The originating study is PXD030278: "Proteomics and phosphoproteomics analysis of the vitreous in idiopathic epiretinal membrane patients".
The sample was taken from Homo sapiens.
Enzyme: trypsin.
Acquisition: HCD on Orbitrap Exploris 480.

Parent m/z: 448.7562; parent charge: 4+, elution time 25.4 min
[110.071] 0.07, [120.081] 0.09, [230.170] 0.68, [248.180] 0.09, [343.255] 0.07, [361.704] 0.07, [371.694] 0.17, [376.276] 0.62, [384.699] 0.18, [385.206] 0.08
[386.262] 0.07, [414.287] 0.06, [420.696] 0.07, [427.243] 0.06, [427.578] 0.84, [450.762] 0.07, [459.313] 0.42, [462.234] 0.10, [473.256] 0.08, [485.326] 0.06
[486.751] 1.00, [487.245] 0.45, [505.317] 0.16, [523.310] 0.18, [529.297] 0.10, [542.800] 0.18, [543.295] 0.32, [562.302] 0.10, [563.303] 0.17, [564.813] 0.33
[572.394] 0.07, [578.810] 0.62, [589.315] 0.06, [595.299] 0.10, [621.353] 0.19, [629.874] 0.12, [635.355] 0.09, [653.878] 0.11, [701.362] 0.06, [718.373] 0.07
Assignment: [+229.1629]-ENLDRDIALM[+15.9949]K[+229.1629]
Certainty: 99%
Elemental formula: C71[13C]8H136N18[15N]2O24S | Monoisotopic mass: 1790.9966 Da | Mass error: -0.5 ppm | Bonds covered: 7 of 10 | Protein match: Prothrombin (F2, P00734) | Location: 457-467 | Species: Homo sapiens
Annotated peaks: 486.751 = b(6)^2; 230.170 = tag ion; 376.276 = y(1); 578.810 = b(8)^2; 459.313 = y(2)-64; 543.295 = b(7)^2; 523.310 = y(2); 635.355 = b(9)^2; 473.256 = b(2); 572.394 = y(3)-64; 701.362 = b(4)